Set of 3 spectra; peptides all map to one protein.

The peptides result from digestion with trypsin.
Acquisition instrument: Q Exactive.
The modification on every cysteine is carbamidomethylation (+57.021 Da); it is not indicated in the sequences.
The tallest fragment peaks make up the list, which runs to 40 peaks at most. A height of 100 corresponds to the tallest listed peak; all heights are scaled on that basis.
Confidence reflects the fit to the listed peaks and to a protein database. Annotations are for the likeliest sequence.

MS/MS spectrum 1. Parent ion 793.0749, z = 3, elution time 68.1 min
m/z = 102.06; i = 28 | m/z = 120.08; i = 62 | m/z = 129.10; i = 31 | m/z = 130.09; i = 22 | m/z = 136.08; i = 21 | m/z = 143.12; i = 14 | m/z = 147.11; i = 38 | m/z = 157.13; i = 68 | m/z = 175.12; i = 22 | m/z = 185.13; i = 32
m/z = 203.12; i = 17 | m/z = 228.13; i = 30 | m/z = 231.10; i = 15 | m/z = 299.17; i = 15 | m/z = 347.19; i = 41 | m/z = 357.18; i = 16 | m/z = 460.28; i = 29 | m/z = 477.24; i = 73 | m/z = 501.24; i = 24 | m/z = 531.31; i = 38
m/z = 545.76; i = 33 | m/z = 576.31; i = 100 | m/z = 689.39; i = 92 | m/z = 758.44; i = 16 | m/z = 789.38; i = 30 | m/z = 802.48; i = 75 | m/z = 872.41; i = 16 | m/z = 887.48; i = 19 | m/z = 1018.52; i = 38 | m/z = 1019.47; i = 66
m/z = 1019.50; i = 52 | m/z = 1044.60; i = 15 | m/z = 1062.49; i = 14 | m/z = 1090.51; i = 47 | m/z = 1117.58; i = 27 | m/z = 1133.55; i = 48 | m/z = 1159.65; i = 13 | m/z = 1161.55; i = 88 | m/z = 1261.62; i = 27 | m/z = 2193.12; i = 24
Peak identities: 102.06 E immonium | 120.08 F immonium | 129.10 y1-H2O | 130.09 y1-NH3 | 143.12 a2 | 147.11 y1 | 157.13 internal IA-CO | 185.13 internal IA | 228.13 internal NI | 231.10 internal TE | 299.17 internal NIA | 347.19 y3 | 460.28 y4 | 501.24 b9-H2O++ | 531.31 y5 | 545.76 b10++ | 758.44 y7 | 789.38 b7 | 872.41 b8-H2O | 887.48 y8 | 1018.52 y9 | 1019.47 b9 | 1090.51 b10 | 1117.58 y10 | 1133.55 a11 | 1161.55 b11
Top hit: VAREEGFTEAAVVMENIAIAEK
Confidence: almost certain
Close rivals: -

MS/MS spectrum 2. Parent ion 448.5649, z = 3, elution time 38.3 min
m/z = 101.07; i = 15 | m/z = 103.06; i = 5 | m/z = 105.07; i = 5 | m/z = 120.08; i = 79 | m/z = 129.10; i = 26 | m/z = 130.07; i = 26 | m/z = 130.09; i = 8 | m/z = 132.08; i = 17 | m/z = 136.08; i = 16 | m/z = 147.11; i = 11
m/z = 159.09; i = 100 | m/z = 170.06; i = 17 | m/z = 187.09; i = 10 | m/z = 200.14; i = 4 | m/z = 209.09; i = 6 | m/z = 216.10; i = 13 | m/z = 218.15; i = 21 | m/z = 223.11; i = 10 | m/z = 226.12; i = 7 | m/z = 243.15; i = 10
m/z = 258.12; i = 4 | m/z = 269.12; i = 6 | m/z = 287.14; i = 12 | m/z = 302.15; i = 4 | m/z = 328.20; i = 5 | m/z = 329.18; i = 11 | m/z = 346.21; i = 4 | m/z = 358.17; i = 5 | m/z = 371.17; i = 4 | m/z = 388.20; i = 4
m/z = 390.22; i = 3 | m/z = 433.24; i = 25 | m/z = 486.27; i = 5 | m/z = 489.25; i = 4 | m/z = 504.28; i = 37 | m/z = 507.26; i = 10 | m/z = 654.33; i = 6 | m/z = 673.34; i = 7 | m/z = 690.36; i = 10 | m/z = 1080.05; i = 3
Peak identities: 101.07 Q immonium | 120.08 F immonium | 129.10 y1-H2O | 130.09 y1-NH3 | 136.08 Y immonium | 147.11 y1 | 159.09 W immonium | 200.14 y2-H2O | 216.10 internal SQ | 218.15 y2 | 226.12 b2-NH3 | 243.15 b2 | 258.12 internal WA | 269.12 internal ASQ-H2O | 287.14 internal ASQ | 328.20 y3-H2O | 329.18 y3-NH3 | 346.21 y3 | 358.17 internal ASQA | 388.20 b3-H2O | 433.24 y4 | 486.27 y5-H2O | 489.25 b4-H2O | 504.28 y5 | 507.26 b4 | 654.33 b5 | 690.36 y6
Top hit: NKYTFWASQAK
Confidence: almost certain
Close rivals: -

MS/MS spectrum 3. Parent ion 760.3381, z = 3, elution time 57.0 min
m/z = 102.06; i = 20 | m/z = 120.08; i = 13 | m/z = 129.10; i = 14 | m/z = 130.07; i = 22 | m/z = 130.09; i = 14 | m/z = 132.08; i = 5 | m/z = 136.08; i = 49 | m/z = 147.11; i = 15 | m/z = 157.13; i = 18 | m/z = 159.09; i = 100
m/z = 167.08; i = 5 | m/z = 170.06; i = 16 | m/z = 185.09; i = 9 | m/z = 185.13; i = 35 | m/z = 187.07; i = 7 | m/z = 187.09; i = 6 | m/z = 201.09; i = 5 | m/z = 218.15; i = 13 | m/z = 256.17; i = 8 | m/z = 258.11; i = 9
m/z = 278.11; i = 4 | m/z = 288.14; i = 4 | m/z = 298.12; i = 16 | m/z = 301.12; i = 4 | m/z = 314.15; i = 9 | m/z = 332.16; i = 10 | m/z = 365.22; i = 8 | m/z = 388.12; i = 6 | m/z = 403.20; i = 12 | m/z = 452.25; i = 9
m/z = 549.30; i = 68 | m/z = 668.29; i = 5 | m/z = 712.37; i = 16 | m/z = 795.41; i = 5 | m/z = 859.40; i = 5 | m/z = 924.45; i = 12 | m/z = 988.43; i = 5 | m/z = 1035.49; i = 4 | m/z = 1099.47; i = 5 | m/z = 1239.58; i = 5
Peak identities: 102.06 E immonium | 120.08 F immonium | 129.10 y1-H2O | 130.09 y1-NH3 | 136.08 Y immonium | 147.11 y1 | 157.13 a2 | 159.09 W immonium | 167.08 internal PS-H2O | 185.09 internal PS | 185.13 b2 | 187.07 internal EG | 201.09 internal AE | 218.15 y2 | 256.17 b3 | 258.11 internal QE | 278.11 internal NY | 301.12 internal GEN | 314.15 internal PSF-H2O | 332.16 internal PSF | 365.22 y3 | 403.20 internal PSFA | 452.25 y4 | 549.30 y5 | 668.29 b7-NH3 | 712.37 y6 | 859.40 y7 | 924.45 y8-CH4SO | 1099.47 y9-NH3
Top hit: LAAEGENYEWQEM(ox)YPSFAK
Confidence: almost certain
Close rivals: -

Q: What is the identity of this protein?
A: Rubrerythrin (rbr, A0A0B7GXI4, Treponema phagedenis).

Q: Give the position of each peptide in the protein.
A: NKYTFWASQAK (25-35), LAAEGENYEWQEMYPSFAK (89-107), VAREEGFTEAAVVMENIAIAEK (108-129).

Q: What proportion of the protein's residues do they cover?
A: The protein has 191 residues and they cover 52 of them (27%).